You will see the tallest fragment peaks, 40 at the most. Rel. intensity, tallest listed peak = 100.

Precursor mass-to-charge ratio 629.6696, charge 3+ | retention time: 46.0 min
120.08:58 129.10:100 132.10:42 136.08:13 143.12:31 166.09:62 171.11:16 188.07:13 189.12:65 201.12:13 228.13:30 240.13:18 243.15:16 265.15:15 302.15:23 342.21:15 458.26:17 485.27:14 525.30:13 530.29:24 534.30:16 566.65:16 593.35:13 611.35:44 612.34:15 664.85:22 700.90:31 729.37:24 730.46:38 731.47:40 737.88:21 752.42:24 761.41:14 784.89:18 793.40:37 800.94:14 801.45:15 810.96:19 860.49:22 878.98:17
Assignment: KDTLGPM(ox)QKELAEQLGL, 90%
PTMs: oxidation on M7
Chemical formula: C81H139N21O28S
Mass error: +2.7 ppm
Share of listed intensity explained: 24%
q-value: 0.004
From protein: Eukaryotic translation initiation factor 3 subunit G (EIF3G, O75821)
Residues: 172-188
Species: Homo sapiens
Measured neutral mass: 1885.987 Da
Labelled peaks: 132.10 [y1], 189.12 [y2], 458.26 [b4], 612.34 [b6], 664.85 [b12++], 729.37 [b13++], 793.40 [b14++], 171.11 [y2-H2O], 784.89 [b14-NH3++]

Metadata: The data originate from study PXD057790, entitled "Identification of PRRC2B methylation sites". The biological source of the sample is Homo sapiens. Conditions of this sample: strain: HEK 293T; extract: chymotrypsin digest. Protease: chymotrypsin. The instrument in this experiment was Q Exactive; ions were fragmented by HCD.